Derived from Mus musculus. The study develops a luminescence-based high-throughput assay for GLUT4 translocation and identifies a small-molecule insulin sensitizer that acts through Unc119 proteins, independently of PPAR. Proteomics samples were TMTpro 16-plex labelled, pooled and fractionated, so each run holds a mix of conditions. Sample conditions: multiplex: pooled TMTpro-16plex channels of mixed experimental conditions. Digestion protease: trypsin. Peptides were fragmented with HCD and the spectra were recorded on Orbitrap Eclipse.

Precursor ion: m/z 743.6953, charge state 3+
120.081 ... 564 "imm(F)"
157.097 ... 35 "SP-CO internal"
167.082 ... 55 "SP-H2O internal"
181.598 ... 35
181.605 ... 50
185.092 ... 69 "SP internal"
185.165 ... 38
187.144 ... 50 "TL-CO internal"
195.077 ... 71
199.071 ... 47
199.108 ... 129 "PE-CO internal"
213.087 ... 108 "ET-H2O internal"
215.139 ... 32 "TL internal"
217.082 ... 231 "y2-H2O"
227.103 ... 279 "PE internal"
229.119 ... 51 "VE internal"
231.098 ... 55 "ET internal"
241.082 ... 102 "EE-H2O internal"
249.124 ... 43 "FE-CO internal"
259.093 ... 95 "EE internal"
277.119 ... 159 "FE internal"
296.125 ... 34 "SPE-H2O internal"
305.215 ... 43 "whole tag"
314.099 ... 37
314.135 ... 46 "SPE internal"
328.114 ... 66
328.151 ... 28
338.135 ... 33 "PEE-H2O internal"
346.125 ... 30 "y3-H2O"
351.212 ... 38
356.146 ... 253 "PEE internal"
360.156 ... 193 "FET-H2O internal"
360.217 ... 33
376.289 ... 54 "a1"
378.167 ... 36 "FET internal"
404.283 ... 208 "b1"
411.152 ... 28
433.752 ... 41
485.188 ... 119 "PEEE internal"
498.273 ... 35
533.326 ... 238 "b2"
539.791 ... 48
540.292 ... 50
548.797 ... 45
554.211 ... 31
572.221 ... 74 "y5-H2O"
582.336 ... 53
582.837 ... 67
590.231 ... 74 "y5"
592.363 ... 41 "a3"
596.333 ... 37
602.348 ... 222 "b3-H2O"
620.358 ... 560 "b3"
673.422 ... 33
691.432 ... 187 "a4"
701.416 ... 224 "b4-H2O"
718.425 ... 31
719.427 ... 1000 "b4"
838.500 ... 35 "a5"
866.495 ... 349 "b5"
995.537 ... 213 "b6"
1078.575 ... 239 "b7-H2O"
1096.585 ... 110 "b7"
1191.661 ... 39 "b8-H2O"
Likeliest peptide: [TMTpro]-VESVFETLVEDSPEEES
Estimated probability: 0.99
Elemental formula: C90[13C]7H150N18[15N]2O39 | Monoisotopic mass: 2228.0545 Da | Share of listed intensity explained: 88% | Bonds covered: 8 of 16 | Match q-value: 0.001 | Precursor neutral mass: 2228.064 Da | Cleavage: one end was not made by the enzyme